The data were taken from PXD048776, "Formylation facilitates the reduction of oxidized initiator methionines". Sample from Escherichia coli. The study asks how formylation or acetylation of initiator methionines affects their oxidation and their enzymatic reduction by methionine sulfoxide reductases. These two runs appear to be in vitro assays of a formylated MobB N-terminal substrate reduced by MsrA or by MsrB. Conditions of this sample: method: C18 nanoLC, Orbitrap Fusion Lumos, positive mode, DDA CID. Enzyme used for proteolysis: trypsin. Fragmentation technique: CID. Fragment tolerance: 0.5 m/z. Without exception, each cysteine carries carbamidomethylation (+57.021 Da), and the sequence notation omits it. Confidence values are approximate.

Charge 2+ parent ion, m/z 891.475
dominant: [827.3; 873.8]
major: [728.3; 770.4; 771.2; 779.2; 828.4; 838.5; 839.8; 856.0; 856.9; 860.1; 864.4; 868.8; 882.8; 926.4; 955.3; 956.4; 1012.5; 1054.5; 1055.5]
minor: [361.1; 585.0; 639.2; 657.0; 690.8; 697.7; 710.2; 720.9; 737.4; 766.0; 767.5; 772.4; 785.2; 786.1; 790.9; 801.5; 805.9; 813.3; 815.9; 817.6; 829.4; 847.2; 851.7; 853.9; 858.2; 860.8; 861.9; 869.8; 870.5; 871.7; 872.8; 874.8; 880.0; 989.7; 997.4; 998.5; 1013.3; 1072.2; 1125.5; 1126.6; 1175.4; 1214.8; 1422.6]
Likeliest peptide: DSAGAAALAGAVGYFVLTK
Confidence: 99%
Molecular formula: C81H128N20O25
Calculated monoisotopic mass: 1780.9359 Da
Bond coverage: 9 of 18
Protein match: PTS system N-acetylglucosamine-specific EIICBA component (nagE, P09323)
Protein positions: 67-85
Taxon: Escherichia coli
Stretches of unproven order: D1-A5, A6-L8, F15-V16, L17-K19
Fragment ions:
| m/z | ion |
|---|---|
| 361.1 | y3 |
| 639.2 | b8-H2O |
| 690.8 | y14^2+ |
| 710.2 | b9-H2O |
| 728.3 | b9 |
| 770.4 | y6 |
| 785.2 | b10 |
| 827.3 | y7 |
| 828.4 | y7 isotope |
| 926.4 | y8 |
| 955.3 | b12 |
| 997.4 | y9 |
| 1012.5 | b13 |
| 1013.3 | b13 isotope |
| 1054.5 | y10 |
| 1055.5 | y10 isotope |
| 1125.5 | y11 |
| 1126.6 | y11 isotope |
| 1175.4 | b14 |